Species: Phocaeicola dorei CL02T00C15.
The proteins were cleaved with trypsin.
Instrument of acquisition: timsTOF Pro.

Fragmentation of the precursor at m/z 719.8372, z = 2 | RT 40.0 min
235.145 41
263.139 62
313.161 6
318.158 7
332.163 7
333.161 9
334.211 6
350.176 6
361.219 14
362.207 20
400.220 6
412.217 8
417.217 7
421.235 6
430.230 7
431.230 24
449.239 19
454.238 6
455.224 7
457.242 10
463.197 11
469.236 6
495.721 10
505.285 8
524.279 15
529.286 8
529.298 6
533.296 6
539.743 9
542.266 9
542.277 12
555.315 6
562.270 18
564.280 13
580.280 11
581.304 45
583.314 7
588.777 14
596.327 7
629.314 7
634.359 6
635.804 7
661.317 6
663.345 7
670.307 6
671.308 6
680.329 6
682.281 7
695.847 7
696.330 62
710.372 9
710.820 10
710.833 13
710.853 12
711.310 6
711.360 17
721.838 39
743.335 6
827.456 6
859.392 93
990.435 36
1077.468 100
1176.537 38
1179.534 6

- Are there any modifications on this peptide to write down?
  Modifications to report: none.

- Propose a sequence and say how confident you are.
  1. VYVSMYDGYVSR, 99%

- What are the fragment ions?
  y3 +VSR (361.219) | y4 +Y (524.279) | y5 +G (581.304) | y6 +D (696.330) | y7 +Y (859.392) | y8 +M (990.435) | y8²⁺ (495.721) | y9 +S (1077.468) | y10 +V (1176.537) | y10²⁺ (588.777) | y11²⁺ +Y (670.307) | b2 +VY (263.139) | b3 +V (362.207) | b4 +S (449.239) | b5 +M (580.280) | b6 +Y (743.335) | y5-NH3 (564.280) | b4-H2O (431.230) | b5-H2O (562.270) | a2 (235.145) | a3 (334.211) | p-H2O²⁺ (710.833)

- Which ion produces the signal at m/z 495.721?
  m/z: 495.721 | Ion: y8²⁺ | Description: the last 8 residues (MYDGYVSR), charge 2+

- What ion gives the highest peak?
  m/z 1077.468 represents y9, namely the last 9 residues (SMYDGYVSR), charge 1+.